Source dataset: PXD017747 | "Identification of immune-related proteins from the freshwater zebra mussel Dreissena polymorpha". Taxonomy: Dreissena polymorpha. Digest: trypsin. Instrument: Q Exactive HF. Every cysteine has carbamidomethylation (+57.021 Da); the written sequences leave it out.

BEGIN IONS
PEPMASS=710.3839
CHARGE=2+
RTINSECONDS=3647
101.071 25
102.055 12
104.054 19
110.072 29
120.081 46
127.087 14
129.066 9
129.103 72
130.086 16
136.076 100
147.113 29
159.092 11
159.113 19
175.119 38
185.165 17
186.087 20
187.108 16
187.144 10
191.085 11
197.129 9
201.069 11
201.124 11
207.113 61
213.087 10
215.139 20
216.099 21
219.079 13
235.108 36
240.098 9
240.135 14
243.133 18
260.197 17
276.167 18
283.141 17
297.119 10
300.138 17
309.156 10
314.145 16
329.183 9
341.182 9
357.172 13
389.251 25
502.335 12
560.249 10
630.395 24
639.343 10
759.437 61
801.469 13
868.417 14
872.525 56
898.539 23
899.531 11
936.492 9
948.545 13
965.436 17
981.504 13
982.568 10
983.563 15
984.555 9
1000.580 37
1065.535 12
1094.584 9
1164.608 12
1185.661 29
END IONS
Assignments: {"Q immonium": 101.071, "E immonium": 102.055, "Y immonium": 136.076, "y1+": 175.119, "a2+": 207.113, "b2+": 235.108, "y2+": 276.167, "GQQ internal": 314.145, "y3+": 389.251, "y4+": 502.335, "y5+": 630.395, "y6+": 759.437, "y7+": 872.525, "y8-H2O+": 982.568, "y8+": 1000.580, "y10+": 1185.661}
ID: AYGQQIEQIITR
Confidence in the match: high
Mods: none | Elemental formula: C62H102N18O20 | Calculated mass: 1418.7518 Da | Explained intensity: 42% | Cleavages seen: 9 of 11 | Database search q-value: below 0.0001 | Species: Dreissena polymorpha | Precursor neutral mass: 1418.753 Da | Order not shown by the fragments: A1-Y2, G3-Q4